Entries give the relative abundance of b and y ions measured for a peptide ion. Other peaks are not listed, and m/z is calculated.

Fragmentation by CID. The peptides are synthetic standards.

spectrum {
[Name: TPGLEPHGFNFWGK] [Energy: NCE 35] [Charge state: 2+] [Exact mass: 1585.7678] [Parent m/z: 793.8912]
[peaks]
256.129   20 "b3"
369.213   50 "b4"
390.214   60 "y3"
468.732   20 "b9(2+)"
496.741   30 "y8(2+)"
498.256   180 "b5"
525.754   10 "b10(2+)"
537.282   40 "y4"
545.267   170 "y9(2+)"
595.309   10 "b6"
599.288   30 "b11(2+)"
609.788   30 "y10(2+)"
651.325   70 "y5"
666.330   80 "y11(2+)"
692.328   50 "b12(2+)"
694.841   729 "y12(2+)"
720.838   110 "b13(2+)"
732.367   80 "b7"
743.367   150 "y13(2+)"
798.393   20 "y6"
855.415   170 "y7"
936.457   50 "b9"
992.474   40 "y8"
1050.500   40 "b10"
1089.526   999 "y9"
1197.569   100 "b11"
1218.569   170 "y10"
1331.653   20 "y11"
1383.648   80 "b12"
1388.675   50 "y12"
1440.670   20 "b13"
}

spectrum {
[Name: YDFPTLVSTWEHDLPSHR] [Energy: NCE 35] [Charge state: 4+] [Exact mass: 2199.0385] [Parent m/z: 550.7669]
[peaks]
248.635   40 "y4(2+)"
279.098   120 "b2"
305.177   70 "y5(2+)"
312.178   20 "y2"
362.690   10 "y6(2+)"
399.210   20 "y3"
426.166   80 "b3"
431.220   30 "y7(2+)"
455.550   100 "y11(3+)"
488.572   210 "y12(3+)"
495.741   40 "y8(2+)"
496.263   130 "y4"
523.219   30 "b4"
526.267   30 "y13(3+)"
588.781   160 "y9(2+)"
592.301   549 "y15(3+)"
609.347   10 "y5"
624.266   60 "b5"
639.305   120 "y10(2+)"
641.323   909 "y16(3+)"
679.666   70 "y17(3+)"
682.821   999 "y11(2+)"
732.355   410 "y12(2+)"
737.350   280 "b6"
738.843   110 "b12(2+)"
788.897   60 "y13(2+)"
796.357   50 "b13(2+)"
836.419   50 "b7"
839.421   30 "y14(2+)"
852.899   20 "b14(2+)"
887.947   30 "y15(2+)"
}

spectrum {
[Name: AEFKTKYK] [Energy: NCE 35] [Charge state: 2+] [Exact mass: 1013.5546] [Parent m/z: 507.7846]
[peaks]
201.087   133 "b2"
310.176   133 "y2"
348.155   67 "b3"
407.745   999 "y6(2+)"
438.271   33 "y3"
476.250   133 "b4"
539.319   266 "y4"
577.298   67 "b5"
667.414   166 "y5"
705.393   133 "b6"
814.482   266 "y6"
868.456   133 "b7"
}

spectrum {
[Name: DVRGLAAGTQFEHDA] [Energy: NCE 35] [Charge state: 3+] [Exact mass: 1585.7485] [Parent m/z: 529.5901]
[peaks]
205.082   30 "y2"
306.677   20 "b6(2+)"
309.630   30 "y5(2+)"
342.141   190 "y3"
370.706   30 "b8(2+)"
371.204   20 "b3"
373.659   40 "y6(2+)"
421.230   170 "b9(2+)"
424.183   50 "y7(2+)"
428.225   20 "b4"
452.693   80 "y8(2+)"
471.183   200 "y4"
485.259   999 "b10(2+)"
488.212   90 "y9(2+)"
523.731   30 "y10(2+)"
541.309   50 "b5"
558.793   110 "b11(2+)"
608.783   40 "y12(2+)"
612.346   170 "b6"
618.252   340 "y5"
623.315   230 "b12(2+)"
683.383   270 "b7"
686.834   30 "y13(2+)"
691.844   80 "b13(2+)"
736.368   10 "y14(2+)"
740.405   70 "b8"
746.310   90 "y6"
749.358   320 "b14(2+)"
841.453   130 "b9"
847.358   20 "y7"
904.380   30 "y8"
969.511   20 "b10"
}

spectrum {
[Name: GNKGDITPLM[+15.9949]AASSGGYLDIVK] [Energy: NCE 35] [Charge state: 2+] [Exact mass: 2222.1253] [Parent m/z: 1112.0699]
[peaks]
359.265   49 "y3"
472.215   73 "b5"
474.292   73 "y4"
557.782   24 "b11(2+)"
585.299   122 "b6"
587.376   49 "y5"
686.347   268 "b7"
708.843   24 "b15(2+)"
769.400   24 "y15(2+)"
807.461   49 "y7"
818.885   49 "b17(2+)"
819.924   24 "y16(2+)"
864.483   97 "y8"
875.427   24 "b18(2+)"
876.466   24 "y17(2+)"
896.484   97 "b9"
932.941   73 "b19(2+)"
933.979   49 "y18(2+)"
951.515   122 "y9"
962.490   49 "y19(2+)"
989.483   49 "b20(2+)"
1026.538   244 "y20(2+)"
1038.547   268 "y10"
1043.519   73 "b10"
1083.559   97 "y21(2+)"
1180.621   219 "y12"
1185.593   97 "b12"
1272.625   73 "b13"
1327.656   122 "y13"
1359.657   24 "b14"
1440.740   49 "y14"
1473.700   341 "b16"
1537.793   999 "y15"
1636.764   49 "b17"
1638.841   292 "y16"
1749.848   49 "b18"
1751.925   122 "y17"
1864.875   146 "b19"
1866.952   24 "y18"
1923.973   49 "y19"
1977.959   24 "b20"
}

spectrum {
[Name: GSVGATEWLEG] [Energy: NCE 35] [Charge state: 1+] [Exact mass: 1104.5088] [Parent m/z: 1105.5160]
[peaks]
504.245   42 "y4"
602.278   113 "b7"
633.288   28 "y5"
734.336   98 "y6"
788.357   324 "b8"
805.373   14 "y7"
862.394   84 "y8"
901.441   549 "b9"
961.463   113 "y9"
1030.484   999 "b10"
1048.495   14 "y10"
}

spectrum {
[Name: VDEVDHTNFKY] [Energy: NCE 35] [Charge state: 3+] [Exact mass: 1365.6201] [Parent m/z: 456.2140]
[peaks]
182.081   220 "y1"
215.103   260 "b2"
286.147   10 "y4(2+)"
310.176   20 "y2"
344.145   50 "b3"
348.153   20 "b6(2+)"
398.677   40 "b7(2+)"
405.201   40 "y6(2+)"
443.214   30 "b4"
462.714   140 "y7(2+)"
512.248   250 "y8(2+)"
529.233   20 "b9(2+)"
558.241   70 "b5"
571.287   30 "y4"
576.770   999 "y9(2+)"
593.280   330 "b10(2+)"
634.283   899 "y10(2+)"
672.335   30 "y5"
}